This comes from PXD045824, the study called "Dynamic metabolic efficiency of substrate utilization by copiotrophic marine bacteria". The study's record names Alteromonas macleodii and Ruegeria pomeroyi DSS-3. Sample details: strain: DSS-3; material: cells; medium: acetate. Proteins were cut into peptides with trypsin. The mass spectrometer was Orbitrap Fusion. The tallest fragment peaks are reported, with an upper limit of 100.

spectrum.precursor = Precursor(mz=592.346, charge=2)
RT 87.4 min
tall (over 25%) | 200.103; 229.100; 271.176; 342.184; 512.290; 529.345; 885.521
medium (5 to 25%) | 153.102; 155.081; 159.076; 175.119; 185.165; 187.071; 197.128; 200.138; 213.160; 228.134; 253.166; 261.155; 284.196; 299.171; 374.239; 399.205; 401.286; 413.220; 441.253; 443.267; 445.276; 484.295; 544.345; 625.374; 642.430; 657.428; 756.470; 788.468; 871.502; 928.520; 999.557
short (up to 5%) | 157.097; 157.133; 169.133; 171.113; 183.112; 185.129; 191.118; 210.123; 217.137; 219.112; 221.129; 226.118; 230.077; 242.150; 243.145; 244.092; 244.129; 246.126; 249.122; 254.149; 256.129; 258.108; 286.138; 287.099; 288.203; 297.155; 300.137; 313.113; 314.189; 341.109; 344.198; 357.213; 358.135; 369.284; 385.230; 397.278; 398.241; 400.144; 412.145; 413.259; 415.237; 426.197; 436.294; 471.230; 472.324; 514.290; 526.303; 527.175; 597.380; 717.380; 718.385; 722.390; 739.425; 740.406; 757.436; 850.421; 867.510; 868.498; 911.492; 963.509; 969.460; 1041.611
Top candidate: AAGVPMIVAINK
P(correct): 0.99
Elemental formula: C53H94N14O14S | Calculated monoisotopic mass: 1182.6795 Da | Explained intensity: 59% | Cleavages seen: 9 of 11 | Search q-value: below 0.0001 | Taxon: Ruegeria pomeroyi | Observed mass: 1182.677 Da
Peak annotations: 261.155 -> y2; 374.239 -> y3; 445.276 -> y4; 544.345 -> y5; 657.428 -> y6; 788.468 -> y7; 885.521 -> y8; 443.267 -> y8^2; 1041.611 -> y10; 200.103 -> b3; 299.171 -> b4; 243.145 -> y2-H2O; 244.129 -> y2-NH3; 357.213 -> y3-NH3; 868.498 -> y8-NH3; 271.176 -> a4; 228.134 -> int AGV; 254.149 -> int GVP; 284.196 -> int IVA; 342.184 -> int PMI; 344.198 -> int MIV; 397.278 -> int IVAI; 398.241 -> int VAIN; 415.237 -> int MIVA; 441.253 -> int VPMI; 512.290 -> int PMIVA; 625.374 -> int PMIVAI
Further peaks fit a co-eluting peptide: GEAGDNIGALLR (2+, m/z 593.31): 175.119 -> y1; 187.071 -> b2; 258.108 -> b3; 288.203 -> y2; 401.286 -> y3; 472.324 -> y4; 529.345 -> y5; 642.430 -> y6; 756.470 -> y7; 871.502 -> y8; 928.520 -> y9; 999.557 -> y10